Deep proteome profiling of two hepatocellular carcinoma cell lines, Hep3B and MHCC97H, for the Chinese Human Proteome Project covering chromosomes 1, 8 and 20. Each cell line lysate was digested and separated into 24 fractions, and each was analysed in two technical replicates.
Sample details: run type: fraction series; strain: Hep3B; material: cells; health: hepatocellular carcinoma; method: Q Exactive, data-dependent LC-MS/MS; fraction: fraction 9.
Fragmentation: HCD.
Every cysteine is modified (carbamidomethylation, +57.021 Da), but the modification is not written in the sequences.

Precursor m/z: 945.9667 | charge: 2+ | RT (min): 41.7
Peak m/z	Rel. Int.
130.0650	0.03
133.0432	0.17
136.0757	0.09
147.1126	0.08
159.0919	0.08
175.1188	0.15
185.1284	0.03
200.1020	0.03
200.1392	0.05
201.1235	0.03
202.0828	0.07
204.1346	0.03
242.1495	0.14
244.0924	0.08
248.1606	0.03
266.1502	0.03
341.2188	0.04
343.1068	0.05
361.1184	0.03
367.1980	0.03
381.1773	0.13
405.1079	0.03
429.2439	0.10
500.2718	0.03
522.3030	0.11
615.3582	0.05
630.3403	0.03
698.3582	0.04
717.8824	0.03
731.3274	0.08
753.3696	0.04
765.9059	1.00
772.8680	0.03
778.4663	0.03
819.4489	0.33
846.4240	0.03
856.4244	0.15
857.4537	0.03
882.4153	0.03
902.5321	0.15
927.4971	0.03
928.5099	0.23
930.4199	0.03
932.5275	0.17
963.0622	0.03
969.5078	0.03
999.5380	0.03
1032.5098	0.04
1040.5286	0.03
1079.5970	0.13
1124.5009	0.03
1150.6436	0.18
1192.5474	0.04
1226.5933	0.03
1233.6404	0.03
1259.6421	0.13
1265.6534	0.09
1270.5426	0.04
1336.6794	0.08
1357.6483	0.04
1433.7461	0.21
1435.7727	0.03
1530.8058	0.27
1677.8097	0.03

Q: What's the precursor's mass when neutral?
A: Neutral mass: 1889.919 Da; formula: (m/z − 1.00728) × 2.

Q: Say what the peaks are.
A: 765.9059 (y15++) | 819.4489 (y8) | 1530.8058 (y15) | 1433.7461 (y14) | 1150.6436 (y11) | 932.5275 (y9) | 133.0432 (imm(C(cam))) | 175.1188 (y1) | 1079.5970 (y10) | 381.1773 (int. PPAD) | 1265.6534 (y12) | 1336.6794 (y13) | 615.3582 (y6) | 343.1068 (b3-H2O) | 361.1184 (b3) | 266.1502 (int. PPA)

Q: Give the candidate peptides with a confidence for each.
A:
1. EACPPADAFIGFGGNVIR 0.90